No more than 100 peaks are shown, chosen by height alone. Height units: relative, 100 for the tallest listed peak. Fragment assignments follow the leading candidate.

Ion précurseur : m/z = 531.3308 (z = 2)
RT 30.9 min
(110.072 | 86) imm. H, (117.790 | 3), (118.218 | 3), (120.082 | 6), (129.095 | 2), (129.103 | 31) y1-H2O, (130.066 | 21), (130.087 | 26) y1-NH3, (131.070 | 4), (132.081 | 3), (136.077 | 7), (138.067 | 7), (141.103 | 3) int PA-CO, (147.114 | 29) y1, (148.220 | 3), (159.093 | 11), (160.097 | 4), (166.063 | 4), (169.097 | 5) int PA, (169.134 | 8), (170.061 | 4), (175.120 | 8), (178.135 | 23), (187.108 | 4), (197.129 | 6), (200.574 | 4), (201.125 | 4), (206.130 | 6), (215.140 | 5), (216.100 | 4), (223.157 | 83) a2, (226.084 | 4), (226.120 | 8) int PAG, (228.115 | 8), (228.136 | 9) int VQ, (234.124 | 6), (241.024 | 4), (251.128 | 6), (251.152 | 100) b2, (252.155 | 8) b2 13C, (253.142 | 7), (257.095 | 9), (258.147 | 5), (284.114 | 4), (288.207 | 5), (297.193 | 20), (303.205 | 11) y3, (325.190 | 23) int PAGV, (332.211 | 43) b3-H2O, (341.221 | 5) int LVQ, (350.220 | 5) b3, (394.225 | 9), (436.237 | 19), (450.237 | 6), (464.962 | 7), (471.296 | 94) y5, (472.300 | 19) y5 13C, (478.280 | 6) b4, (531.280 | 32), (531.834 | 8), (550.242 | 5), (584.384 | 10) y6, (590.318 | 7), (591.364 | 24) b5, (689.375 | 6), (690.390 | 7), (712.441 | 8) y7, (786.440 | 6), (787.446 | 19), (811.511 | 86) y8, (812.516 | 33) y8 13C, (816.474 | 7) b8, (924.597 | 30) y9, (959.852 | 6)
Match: HLVQLPAGVK, 99%
Modified residues: none | Error: +7.3 ppm | Intensity explained: 68% | Protein's organism: Homo sapiens | Measured neutral mass: 1060.647 Da

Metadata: The sample under study is from Homo sapiens. Method used for fragmentation: HCD.